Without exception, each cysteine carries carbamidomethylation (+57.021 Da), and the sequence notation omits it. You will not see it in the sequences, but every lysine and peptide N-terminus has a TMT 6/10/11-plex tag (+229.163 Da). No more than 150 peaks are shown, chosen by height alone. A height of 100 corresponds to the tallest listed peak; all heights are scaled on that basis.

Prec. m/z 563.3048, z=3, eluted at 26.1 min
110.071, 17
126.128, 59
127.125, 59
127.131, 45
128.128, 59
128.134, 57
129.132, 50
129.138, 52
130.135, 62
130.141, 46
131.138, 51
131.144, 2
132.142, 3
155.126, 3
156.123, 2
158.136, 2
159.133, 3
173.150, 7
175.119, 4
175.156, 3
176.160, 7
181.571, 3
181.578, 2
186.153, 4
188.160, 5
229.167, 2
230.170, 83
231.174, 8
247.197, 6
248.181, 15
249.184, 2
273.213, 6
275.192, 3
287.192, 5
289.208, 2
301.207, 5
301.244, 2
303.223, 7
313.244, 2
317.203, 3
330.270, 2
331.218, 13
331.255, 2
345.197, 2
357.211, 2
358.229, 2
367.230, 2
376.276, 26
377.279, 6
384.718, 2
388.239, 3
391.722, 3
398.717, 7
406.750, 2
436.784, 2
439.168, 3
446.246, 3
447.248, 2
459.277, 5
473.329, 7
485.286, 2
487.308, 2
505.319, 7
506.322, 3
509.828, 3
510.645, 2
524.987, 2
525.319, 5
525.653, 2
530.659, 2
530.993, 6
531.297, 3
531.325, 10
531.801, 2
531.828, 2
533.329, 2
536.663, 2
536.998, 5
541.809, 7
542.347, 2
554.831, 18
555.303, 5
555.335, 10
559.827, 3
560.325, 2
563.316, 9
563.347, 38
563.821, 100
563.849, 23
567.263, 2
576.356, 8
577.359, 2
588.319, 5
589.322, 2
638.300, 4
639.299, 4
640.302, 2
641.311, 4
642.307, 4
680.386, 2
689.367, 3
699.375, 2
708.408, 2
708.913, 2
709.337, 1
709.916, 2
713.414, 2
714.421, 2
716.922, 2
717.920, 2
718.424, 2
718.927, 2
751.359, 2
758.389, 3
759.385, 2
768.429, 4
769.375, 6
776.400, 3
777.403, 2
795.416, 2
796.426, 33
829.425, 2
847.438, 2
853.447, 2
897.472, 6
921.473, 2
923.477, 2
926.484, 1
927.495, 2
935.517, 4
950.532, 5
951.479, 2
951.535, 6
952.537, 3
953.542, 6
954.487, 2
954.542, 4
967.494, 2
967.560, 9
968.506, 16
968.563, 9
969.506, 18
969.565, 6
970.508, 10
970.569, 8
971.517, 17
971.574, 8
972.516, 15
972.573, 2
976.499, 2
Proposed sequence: SAAETSAQHAEK
Estimated probability: 99%
Not ruled out: none
Mods: only the fixed ones | Chemical formula: C65[13C]8H120N18[15N]2O25 | Calculated monoisotopic mass: 1686.8943 Da | Share of listed intensity explained: 53% | Backbone bonds with an ion: 11 of 11 | Protein's organism: Mus musculus | Observed mass: 1686.893 Da | Residues whose order the peaks leave open: none
Assignments: 230.17 = intact tag | 130.14 = reporter ion | 127.13 = reporter ion | 126.13 = reporter ion | 128.13 = reporter ion | 128.13 = reporter ion | 129.14 = reporter ion | 131.14 = reporter ion | 129.13 = reporter ion | 130.14 = reporter ion | 127.13 = reporter ion | 376.28 = y1 | 110.07 = H immonium | 231.17 = intact tag+i | 576.36 = y3 | 505.32 = y2 | 377.28 = y1+i | 588.32 = b4 | 459.28 = b3 | 388.24 = b2 | 689.37 = b5 | 506.32 = y2+i | 776.40 = b6 | 317.20 = b1 | 132.14 = reporter ion+i | 758.39 = b6-18 | 131.14 = reporter ion | 577.36 = y3+i | 357.21 = y4^2 | 560.33 = a4 | 777.40 = b6+i | 289.21 = a1 | 847.44 = b7 | 589.32 = b4+i | 713.41 = y4 | 487.31 = y2-18 | 714.42 = y4+i | 829.43 = b7-18

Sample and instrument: Organism of origin: Mus musculus. Sample details: strain: C57BL/6J background; material: hippocampus; time: postnatal day 20; extract: total proteome (phospho-enrichment flow-through), high-pH reversed-phase fraction; tmt mix: 5 control and 5 Ndr1/2 double knockout hippocampi; fraction: high-pH fraction 4. The protease here was trypsin. Acquisition details: instrument Orbitrap Eclipse, fragmentation HCD.